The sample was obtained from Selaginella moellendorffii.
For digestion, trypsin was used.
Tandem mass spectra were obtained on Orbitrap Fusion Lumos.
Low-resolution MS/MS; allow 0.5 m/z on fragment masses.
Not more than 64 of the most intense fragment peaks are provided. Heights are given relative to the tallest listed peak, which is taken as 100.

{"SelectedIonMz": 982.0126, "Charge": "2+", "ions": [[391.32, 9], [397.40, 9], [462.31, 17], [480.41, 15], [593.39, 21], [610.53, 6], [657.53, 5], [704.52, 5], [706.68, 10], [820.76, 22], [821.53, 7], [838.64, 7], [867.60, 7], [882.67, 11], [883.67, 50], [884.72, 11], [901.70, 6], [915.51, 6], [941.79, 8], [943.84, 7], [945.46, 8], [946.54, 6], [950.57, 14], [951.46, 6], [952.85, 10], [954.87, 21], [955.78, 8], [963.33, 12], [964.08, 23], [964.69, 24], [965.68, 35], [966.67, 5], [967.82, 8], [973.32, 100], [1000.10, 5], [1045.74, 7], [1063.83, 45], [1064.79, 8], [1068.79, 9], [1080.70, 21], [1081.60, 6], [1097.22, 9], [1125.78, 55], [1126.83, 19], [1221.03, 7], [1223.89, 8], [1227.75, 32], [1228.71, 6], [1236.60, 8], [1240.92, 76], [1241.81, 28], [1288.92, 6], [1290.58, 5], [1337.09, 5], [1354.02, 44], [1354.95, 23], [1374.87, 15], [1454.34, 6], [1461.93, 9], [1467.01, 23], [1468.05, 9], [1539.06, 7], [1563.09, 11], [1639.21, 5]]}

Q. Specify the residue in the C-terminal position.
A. K = lysine.

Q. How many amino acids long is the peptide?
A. Residue count: 18.

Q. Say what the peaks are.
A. 973.32 is precursor-H2O++; 1240.92 is y11; 1125.78 is y10; 883.67 is y7; 1063.83 is b11-NH3; 1354.02 is y12; 1241.81 is y11 isotope; 1354.95 is y12 isotope; 1467.01 is y13; 820.76 is b8-H2O; 1080.70 is b11; 954.87 is y8; 593.39 is b6-NH3; 1126.83 is y10 isotope; 480.41 is b5-NH3; 884.72 is y7 isotope; 706.68 is b7-NH3; 1468.05 is y13 isotope; 1068.79 is y9; 397.40 is y3; 1064.79 is b11-NH3 isotope; 955.78 is y8 isotope; 1223.89 is y11-NH3; 1539.06 is a15; 838.64 is b8; 610.53 is b6; 1081.60 is b11 isotope; 1288.92 is b13-H2O; 657.53 is y5; 1639.21 is y15

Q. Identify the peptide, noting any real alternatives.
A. QPVTALIDGNAPEFLSYK, confident, 99%

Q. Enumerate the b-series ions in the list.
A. b6, b8 and b11.